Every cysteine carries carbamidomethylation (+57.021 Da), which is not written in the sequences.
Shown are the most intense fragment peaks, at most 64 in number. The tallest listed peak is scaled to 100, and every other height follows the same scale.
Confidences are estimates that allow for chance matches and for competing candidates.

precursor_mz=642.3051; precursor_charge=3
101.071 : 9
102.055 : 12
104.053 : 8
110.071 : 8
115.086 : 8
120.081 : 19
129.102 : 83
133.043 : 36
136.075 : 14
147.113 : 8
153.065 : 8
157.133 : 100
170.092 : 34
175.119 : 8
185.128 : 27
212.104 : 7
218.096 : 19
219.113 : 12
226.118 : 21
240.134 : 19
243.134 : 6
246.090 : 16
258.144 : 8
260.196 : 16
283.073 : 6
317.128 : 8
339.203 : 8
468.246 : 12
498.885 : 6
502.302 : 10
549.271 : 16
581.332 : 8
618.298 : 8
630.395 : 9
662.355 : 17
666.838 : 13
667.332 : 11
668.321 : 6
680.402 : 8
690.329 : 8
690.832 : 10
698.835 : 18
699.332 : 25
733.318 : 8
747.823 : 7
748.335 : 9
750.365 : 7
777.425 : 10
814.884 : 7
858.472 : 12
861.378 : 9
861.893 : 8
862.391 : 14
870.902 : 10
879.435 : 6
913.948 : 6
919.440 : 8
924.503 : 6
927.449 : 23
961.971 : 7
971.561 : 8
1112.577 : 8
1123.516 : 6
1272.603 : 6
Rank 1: ALCSEKLDQW[Dioxidation]LCEKL
Estimated probability: 35%
Fragment matches:
| m/z | ion |
|---|---|
| 260.20 | y2 |
| 549.27 | y4 |
| 662.36 | y5 |
| 1123.52 | y8 |
| 870.90 | y13++ |
| 927.45 | y14++ |
| 185.13 | b2 |
| 861.89 | y13-H2O++ |
| 862.39 | y13-NH3++ |
| 157.13 | a2 |
| 101.07 | imm. Q |
| 102.06 | imm. E |
| 133.04 | imm. C(cam) |

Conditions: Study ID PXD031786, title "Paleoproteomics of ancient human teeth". The sample originates from Homo sapiens. Proteolysis: trypsin. The measurements were made on Orbitrap Exploris 480.